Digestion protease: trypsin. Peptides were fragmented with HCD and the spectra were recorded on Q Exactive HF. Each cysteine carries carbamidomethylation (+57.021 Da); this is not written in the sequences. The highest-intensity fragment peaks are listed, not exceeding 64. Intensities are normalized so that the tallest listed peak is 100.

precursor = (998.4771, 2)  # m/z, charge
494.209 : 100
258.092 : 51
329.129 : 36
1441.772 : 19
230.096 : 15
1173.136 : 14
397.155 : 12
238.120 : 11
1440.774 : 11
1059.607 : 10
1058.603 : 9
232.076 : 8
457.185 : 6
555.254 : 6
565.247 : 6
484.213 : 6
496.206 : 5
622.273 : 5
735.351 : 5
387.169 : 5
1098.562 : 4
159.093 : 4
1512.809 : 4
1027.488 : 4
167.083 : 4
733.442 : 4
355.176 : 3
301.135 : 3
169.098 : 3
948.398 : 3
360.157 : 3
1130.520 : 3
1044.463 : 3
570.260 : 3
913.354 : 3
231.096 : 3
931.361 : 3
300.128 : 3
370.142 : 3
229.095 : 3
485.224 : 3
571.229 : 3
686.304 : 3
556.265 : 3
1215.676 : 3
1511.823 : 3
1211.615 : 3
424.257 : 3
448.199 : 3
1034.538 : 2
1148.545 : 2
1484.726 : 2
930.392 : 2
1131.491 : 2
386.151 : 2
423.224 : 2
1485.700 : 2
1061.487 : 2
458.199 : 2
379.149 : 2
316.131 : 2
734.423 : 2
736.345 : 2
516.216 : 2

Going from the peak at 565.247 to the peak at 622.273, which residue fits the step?
Observed difference: 57.026. Matching residue: glycine (G). Residue mass: 57.021.

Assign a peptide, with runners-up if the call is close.
GGNASNSCTVLSLLGAPCAF
Probability correct: 99%

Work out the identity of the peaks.
y3 at 397.155, y4 at 494.209, y5 at 565.247, y6 at 622.273, y7 at 735.351, b3 at 229.095, b4 at 300.128, b5 at 387.169, b10 at 948.398, b11 at 1061.487, y3-H2O at 379.149, b5-NH3 at 370.142, b10-H2O at 930.392, b10-NH3 at 931.361, b11-NH3 at 1044.463, b12-H2O at 1130.520, b12-NH3 at 1131.491, b16-H2O at 1484.726, b16-NH3 at 1485.700, int(APC) at 329.129, int(ASNS) at 360.157, int(GAPC) at 386.151

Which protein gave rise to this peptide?
Ketohexokinase (KHK, P50053), residues 40 to 59.

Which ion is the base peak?
The ion y4 gives the peak at m/z 494.209; it corresponds to the last 4 residues (PCAF), charge 1+.